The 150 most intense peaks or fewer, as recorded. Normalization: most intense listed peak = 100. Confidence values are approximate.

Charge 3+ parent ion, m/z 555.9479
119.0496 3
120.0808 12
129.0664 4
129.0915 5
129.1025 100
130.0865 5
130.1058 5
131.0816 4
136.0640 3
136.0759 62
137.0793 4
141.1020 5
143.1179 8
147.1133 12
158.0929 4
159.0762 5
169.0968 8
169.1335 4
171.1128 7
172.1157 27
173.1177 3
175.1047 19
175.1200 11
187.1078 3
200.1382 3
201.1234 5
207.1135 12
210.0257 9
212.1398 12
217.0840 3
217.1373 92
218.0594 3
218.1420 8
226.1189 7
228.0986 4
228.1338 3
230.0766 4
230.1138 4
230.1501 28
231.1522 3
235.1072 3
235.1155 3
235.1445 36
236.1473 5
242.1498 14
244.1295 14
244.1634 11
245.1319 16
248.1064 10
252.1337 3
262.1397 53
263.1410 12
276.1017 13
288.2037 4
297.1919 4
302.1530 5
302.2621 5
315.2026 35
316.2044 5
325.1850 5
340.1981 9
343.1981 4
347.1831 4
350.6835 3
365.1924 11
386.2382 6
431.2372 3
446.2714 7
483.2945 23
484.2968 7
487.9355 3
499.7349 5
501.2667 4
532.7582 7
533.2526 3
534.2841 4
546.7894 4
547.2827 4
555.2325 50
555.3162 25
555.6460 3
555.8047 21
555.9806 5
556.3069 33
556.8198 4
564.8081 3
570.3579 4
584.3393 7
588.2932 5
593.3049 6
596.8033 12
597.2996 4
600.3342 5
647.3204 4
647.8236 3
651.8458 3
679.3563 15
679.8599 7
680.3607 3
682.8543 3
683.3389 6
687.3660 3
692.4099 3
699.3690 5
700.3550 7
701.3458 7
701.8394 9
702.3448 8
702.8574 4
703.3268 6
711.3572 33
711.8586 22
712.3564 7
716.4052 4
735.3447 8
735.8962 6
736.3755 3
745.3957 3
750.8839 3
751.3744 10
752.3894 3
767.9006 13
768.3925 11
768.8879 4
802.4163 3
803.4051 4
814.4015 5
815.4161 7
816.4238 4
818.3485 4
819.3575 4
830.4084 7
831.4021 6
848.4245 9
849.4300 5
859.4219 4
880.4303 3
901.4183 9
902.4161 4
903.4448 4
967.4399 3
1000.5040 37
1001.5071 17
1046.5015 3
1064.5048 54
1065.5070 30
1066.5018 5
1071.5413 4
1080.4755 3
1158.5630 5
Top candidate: MLGATKPSESAM[+15.9949]GTIR
Match confidence: 99%
Close rivals: n/a
Mods: oxidation on M12
Monoisotopic mass: 1664.8226 Da
Mass error: -0.4 ppm
Intensity explained: 32%
Peak annotations:
175.1200,y1+
288.2037,y2+
446.2714,y4+
593.3049,y5+
751.3744,y7+
880.4303,y8+
967.4399,y9+
1064.5048,y10+
532.7582,y10++
596.8033,y11++
647.3204,y12++
682.8543,y13++
711.3572,y14++
767.9006,y15++
245.1319,b2+
302.1530,b3+
158.0929,y1-NH3+
816.4238,y8-CH4SO+
1000.5040,y10-CH4SO+
1046.5015,y10-H2O+
564.8081,y11-CH4SO++
588.2932,y11-NH3++
679.3563,y14-CH4SO++
735.8962,y15-CH4SO++
217.1373,a2+
230.1138,int. GAT
242.1498,int. LGA
276.1017,int. AM[+15.9949]G
343.1981,int. LGAT
218.1420,a2+ M+1
597.2996,y11++ M+1
647.8236,y12++ M+1
679.8599,y14-CH4SO++ M+1
680.3607,y14-CH4SO++ M+2
711.8586,y14++ M+1
712.3564,y14++ M+2
1001.5071,y10-CH4SO+ M+1
1065.5070,y10+ M+1
1066.5018,y10+ M+2

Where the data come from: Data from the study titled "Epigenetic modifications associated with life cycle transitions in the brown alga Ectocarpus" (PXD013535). organism=Ectocarpus siliculosus. Recorded for this sample: strain: Ec32; material: histones from isolated nuclei; extract: acid-extracted histones, SDS-PAGE gel band, protease digest. Proteins were digested with trypsin. The fragmentation method was HCD, and the measurements were made on Q Exactive HF-X.